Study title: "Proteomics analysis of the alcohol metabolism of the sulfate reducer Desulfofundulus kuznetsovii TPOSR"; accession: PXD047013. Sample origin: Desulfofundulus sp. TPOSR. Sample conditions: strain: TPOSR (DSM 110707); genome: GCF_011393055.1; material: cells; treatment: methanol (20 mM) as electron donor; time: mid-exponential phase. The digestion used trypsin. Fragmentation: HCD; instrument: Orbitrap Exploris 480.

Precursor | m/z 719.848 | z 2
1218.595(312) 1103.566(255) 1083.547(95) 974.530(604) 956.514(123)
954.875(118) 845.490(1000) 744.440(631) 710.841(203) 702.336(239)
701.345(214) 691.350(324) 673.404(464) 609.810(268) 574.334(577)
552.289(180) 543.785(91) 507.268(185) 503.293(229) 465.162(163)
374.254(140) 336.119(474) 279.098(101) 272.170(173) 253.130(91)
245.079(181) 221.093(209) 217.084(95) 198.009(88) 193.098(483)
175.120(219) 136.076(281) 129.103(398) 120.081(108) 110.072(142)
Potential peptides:
- GYDEETAVAEAKR (0.99)
Elemental formula: C60H95N17O24
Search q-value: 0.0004
From protein: Glutamate synthase (NADPH/NADH) small chain (SAMN02745219_02206, A0A1M6I5E3)
Protein positions: 32-44
Termini: one end was not made by the enzyme
Annotated peaks:
ion	m/z
y_1	175.120
y_3	374.254
y_4	503.293
y_5	574.334
y_6	673.404
y_7	744.440
y_8	845.490
y_9	974.530
y_10	1103.566
y_10 2+	552.289
y_11	1218.595
y_11 2+	609.810
b_2	221.093
b_3	336.119
b_4	465.162
y_9-H2O	956.514
y_10-NH3 2+	543.785
a_2	193.098
p-H2O 2+	710.841
int. DE-CO	217.084
int. DE	245.079
int. YD	279.098
imm(Y)	136.076